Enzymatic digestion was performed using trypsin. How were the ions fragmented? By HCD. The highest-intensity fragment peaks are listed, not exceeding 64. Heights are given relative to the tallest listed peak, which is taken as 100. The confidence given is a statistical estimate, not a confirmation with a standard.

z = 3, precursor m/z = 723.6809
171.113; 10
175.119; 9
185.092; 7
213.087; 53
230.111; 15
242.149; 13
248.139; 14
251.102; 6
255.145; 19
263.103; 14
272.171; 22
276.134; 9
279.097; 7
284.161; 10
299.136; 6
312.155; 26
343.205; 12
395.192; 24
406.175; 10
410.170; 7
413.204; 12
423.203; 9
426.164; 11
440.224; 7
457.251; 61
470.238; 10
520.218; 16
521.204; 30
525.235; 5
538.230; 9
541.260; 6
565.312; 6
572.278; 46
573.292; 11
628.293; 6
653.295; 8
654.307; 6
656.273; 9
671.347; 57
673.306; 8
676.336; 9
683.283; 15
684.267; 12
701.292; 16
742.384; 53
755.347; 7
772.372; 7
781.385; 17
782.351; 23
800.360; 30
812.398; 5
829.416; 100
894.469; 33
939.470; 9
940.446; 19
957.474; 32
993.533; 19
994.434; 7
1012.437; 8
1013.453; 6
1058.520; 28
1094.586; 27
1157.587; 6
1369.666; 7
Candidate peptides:
1. QFFDYVPDVTQSAVDNAPR [99%]
Calculated monoisotopic mass: 2168.0174 Da
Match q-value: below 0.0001
From protein: Prepilin-type N-terminal cleavage/methylation domain-containing protein (Bd2724, Q6MJP6)
Organism: Bdellovibrio bacteriovorus
Observed mass: 2168.021 Da
Residues the ladder does not order: Q1-F2, P7-D8
Peak labels: {"y1": 175.119, "y2": 272.171, "y3": 343.205, "y4": 457.251, "y5": 572.278, "y6": 671.347, "y7": 742.384, "y8": 829.416, "y9": 957.474, "y10": 1058.520, "y11": 1157.587, "y13": 1369.666, "b2": 276.134, "b3": 423.203, "b4": 538.230, "b5": 701.292, "b6": 800.360, "b8": 1012.437, "y2-NH3": 255.145, "y4-NH3": 440.224, "y9-H2O": 939.470, "y9-NH3": 940.446, "y9-H2O++": 470.238, "y12-NH3++": 628.293, "y13-H2O++": 676.336, "b3-NH3": 406.175, "b4-H2O": 520.218, "b4-NH3": 521.204, "b5-H2O": 683.283, "b5-NH3": 684.267, "b6-H2O": 782.351, "b8-H2O": 994.434, "a2": 248.139, "internal-AV": 171.113, "internal-PD-CO": 185.092, "internal-PD": 213.087, "internal-TQ": 230.111, "internal-DY-CO": 251.102, "internal-FD": 263.103, "internal-DY": 279.097, "internal-VPD": 312.155, "internal-FFD": 410.170, "internal-PDVT": 413.204, "internal-FDY": 426.164, "internal-FDYV": 525.235, "internal-PDVTQ": 541.260}